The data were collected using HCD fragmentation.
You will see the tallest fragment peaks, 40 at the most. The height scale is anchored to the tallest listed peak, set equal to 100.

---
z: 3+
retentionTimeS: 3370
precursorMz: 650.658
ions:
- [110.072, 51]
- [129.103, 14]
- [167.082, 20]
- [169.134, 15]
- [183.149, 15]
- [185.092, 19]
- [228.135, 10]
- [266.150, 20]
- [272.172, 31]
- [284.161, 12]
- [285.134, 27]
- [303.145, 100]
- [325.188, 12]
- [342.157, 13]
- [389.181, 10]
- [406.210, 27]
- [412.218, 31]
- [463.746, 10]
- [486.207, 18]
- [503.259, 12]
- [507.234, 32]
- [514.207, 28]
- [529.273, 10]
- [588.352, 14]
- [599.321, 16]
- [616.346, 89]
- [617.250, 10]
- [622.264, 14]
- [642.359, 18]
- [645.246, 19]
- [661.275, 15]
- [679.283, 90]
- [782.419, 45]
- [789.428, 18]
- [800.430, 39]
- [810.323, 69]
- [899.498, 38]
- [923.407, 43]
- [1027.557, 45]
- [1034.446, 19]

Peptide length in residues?
17 residues in total.

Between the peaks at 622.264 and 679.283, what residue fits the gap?
Taking the difference yields 57.019, in agreement with glycine (G), residue mass 57.021.

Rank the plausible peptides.
KYNPIPSVQLMGN(+0.98)GFHF
Probability: 99%
Other possibilities: none in contention

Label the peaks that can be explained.
y2 = 303.145, y4 = 507.234, y5 = 622.264, y6 = 679.283, y7 = 810.323, y8 = 923.407, b3 = 406.210, b4 = 503.259, b5 = 616.346, b7 = 800.430, b8 = 899.498, b9 = 1027.557, y2-H2O = 285.134, y9-NH3 = 1034.446, b3-NH3 = 389.181, b5-NH3 = 599.321, b7-H2O = 782.419, a5 = 588.352, int(PS-H2O) = 167.082, int(PS) = 185.092, int(VQ) = 228.135, int(PSV-H2O) = 266.150, int(PSV) = 284.161, int(NPI) = 325.188, int(GFH) = 342.157, int(PSVQ) = 412.218, immonium H = 110.072

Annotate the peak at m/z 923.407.
At m/z 923.407: y8, corresponding to the last 8 residues (LMGNGFHF), charge 1+.